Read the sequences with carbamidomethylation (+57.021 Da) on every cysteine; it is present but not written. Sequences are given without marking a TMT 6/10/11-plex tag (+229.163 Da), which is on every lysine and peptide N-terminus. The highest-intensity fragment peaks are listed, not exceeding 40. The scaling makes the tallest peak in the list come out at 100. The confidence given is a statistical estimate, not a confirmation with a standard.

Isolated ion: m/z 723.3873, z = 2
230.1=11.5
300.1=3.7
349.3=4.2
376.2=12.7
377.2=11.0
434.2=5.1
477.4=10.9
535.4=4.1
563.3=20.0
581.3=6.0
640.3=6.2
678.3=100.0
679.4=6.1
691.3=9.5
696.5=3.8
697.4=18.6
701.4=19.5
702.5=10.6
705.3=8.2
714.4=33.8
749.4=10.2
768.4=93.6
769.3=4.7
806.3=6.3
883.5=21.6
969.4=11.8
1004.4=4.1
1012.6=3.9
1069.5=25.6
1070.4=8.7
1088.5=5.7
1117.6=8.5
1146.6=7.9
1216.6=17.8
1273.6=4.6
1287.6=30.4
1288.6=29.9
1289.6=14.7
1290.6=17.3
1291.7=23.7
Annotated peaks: y1 +K at 376.2, y2 +T at 477.4, y3 +Y at 640.3, y4 +G at 697.4, y5 +A at 768.4, y6 +D at 883.5, y7 +E at 1012.6, y8 +G at 1069.5, b1 +F at 377.2, b2 +G at 434.2, b3 +E at 563.3, b4 +D at 678.3, b5 +A at 749.4, b6 +G at 806.3, b7 +Y at 969.4, a1 at 349.3, p-H2O++ at 714.4, y5 isotope at 769.3
Sequences that fit: {"FGEDAGYTK": "firm, 99%"}
Molecular formula: C60[13C]8H102N12[15N]2O20; Mass error: -0.2 ppm; Bonds covered: 8 of 8; Protein match: Ubiquitin thioesterase OTU1 (YOD1, Q5VVQ6); Residues: 249-257; Protein's organism: Homo sapiens; Order not fixed by the main ion series: none

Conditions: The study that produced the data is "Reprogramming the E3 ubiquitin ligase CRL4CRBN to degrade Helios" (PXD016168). organism=Homo sapiens. Digestion protease: trypsin. Spectra from Orbitrap Fusion Lumos, fragmentation method CID. Fragment masses are of low resolution, good to about 0.5 m/z.